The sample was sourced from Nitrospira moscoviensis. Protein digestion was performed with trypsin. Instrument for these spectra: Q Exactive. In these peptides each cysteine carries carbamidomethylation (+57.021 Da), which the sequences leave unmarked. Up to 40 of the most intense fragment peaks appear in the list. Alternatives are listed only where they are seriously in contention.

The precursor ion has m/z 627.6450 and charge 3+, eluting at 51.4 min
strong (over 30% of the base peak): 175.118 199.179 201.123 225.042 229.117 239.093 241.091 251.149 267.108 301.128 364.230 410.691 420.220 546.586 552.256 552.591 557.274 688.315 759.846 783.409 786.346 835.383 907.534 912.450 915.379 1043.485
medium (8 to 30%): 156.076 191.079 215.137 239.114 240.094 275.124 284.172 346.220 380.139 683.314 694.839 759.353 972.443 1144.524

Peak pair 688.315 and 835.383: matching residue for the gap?
The separation is 147.068, consistent with phenylalanine (F) at residue mass 147.068.

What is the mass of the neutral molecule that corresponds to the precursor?
1879.913 Da, where the mass equals 3 times (m/z − 1.00728).

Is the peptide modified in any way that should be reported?
Nope.

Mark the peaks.
y1	175.118
a2	199.179
b3-H2O	346.220
b3	364.230
y4	420.220
y14^3	552.256
y14^3+i	552.591
y5	557.274
y6	688.315
y12^2	694.839
y13^2	759.353
y7	835.383
y8	972.443
y9	1043.485
y10	1144.524

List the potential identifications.
LLHEMITAHFMHTGSR
Certainty: confident, 99%